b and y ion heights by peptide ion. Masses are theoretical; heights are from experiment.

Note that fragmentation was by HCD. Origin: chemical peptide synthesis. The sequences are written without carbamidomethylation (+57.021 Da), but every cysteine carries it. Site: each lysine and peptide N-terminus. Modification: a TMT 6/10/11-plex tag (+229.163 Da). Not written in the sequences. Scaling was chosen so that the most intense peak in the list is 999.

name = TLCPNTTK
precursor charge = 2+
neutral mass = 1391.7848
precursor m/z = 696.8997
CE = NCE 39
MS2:
331.218 Th / 500 (b1)
376.276 Th / 310 (y1)
395.237 Th / 50 (y5++)
444.302 Th / 420 (b2)
477.323 Th / 170 (y2)
578.371 Th / 210 (y3)
604.333 Th / 599 (b3)
692.414 Th / 100 (y4)
789.467 Th / 999 (y5)
815.428 Th / 120 (b5)
916.476 Th / 50 (b6)
949.497 Th / 180 (y6)
1062.582 Th / 120 (y7)

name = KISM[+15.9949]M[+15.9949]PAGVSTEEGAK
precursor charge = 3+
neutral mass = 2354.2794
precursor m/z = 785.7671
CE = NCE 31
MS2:
294.218 Th / 37 (b1++)
350.760 Th / 62 (b2++)
376.276 Th / 300 (y1)
394.276 Th / 50 (b3++)
432.237 Th / 12 (y6++)
447.313 Th / 150 (y2)
467.793 Th / 137 (b4++)
475.753 Th / 25 (y7++)
504.334 Th / 624 (y3)
541.311 Th / 412 (b5++)
553.798 Th / 12 (y9++)
587.428 Th / 62 (b1)
625.356 Th / 400 (b7++)
633.377 Th / 500 (y4)
637.843 Th / 250 (y11++)
653.867 Th / 350 (b8++)
700.512 Th / 50 (b2)
703.401 Th / 562 (b9++)
711.361 Th / 12 (y12++)
746.917 Th / 200 (b10++)
762.419 Th / 362 (y5)
787.544 Th / 37 (b3)
797.441 Th / 75 (b11++)
861.962 Th / 125 (b12++)
863.467 Th / 400 (y6)
926.483 Th / 125 (b13++)
934.580 Th / 50 (b4)
950.499 Th / 999 (y7)
954.994 Th / 25 (b14++)
990.513 Th / 37 (b15++)
1049.568 Th / 137 (y8)
1081.615 Th / 87 (b5)
1106.589 Th / 387 (y9)
1177.626 Th / 75 (y10)
1249.705 Th / 25 (b7)
1274.679 Th / 250 (y11)
1306.726 Th / 12 (b8)
1405.795 Th / 12 (b9)
1421.714 Th / 12 (y12)

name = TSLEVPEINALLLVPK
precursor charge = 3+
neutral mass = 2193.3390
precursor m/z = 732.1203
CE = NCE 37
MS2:
237.168 Th / 20 (y2++)
376.276 Th / 130 (y1)
473.328 Th / 999 (y2)
531.334 Th / 20 (b3)
572.397 Th / 160 (y3)
660.377 Th / 190 (b4)
685.481 Th / 110 (y4)
759.445 Th / 729 (b5)
798.565 Th / 60 (y5)
911.649 Th / 20 (y6)
985.540 Th / 230 (b7)
1098.624 Th / 70 (b8)
1212.667 Th / 20 (b9)
1283.704 Th / 40 (b10)
1396.788 Th / 20 (b11)

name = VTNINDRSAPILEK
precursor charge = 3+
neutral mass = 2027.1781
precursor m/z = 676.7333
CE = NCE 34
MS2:
329.239 Th / 384 (b1)
376.276 Th / 538 (y1)
414.773 Th / 230 (y5++)
430.286 Th / 77 (b2)
505.318 Th / 307 (y2)
521.796 Th / 384 (b7++)
544.329 Th / 230 (b3)
565.312 Th / 154 (b8++)
571.858 Th / 999 (y8++)
600.830 Th / 154 (b9++)
618.402 Th / 461 (y3)
657.413 Th / 230 (b4)
686.393 Th / 77 (y10++)
705.899 Th / 77 (b11++)
731.486 Th / 77 (y4)
771.456 Th / 77 (b5)
826.962 Th / 154 (b13++)
828.539 Th / 384 (y5)
850.481 Th / 384 (y13++)
886.483 Th / 230 (b6)
986.608 Th / 77 (y7)

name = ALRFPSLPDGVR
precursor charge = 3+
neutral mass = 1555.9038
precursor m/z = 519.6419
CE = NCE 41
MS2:
175.119 Th / 490 (y1)
272.148 Th / 70 (y5++)
274.187 Th / 20 (y2)
285.700 Th / 340 (b3++)
301.207 Th / 140 (b1)
331.209 Th / 999 (y3)
359.234 Th / 20 (b4++)
407.760 Th / 20 (b5++)
414.291 Th / 140 (b2)
420.732 Th / 10 (y8++)
446.236 Th / 90 (y4)
451.276 Th / 140 (b6++)
507.819 Th / 160 (b7++)
543.289 Th / 370 (y5)
556.345 Th / 40 (b8++)
570.393 Th / 30 (b3)
613.858 Th / 440 (b9++)
628.859 Th / 30 (y11++)
642.369 Th / 220 (b10++)
656.373 Th / 60 (y6)
691.903 Th / 40 (b11++)
717.461 Th / 10 (b4)
743.405 Th / 110 (y7)
840.457 Th / 260 (y8)
901.546 Th / 20 (b6)
1014.630 Th / 30 (b7)
1226.709 Th / 20 (b9)
1283.731 Th / 30 (b10)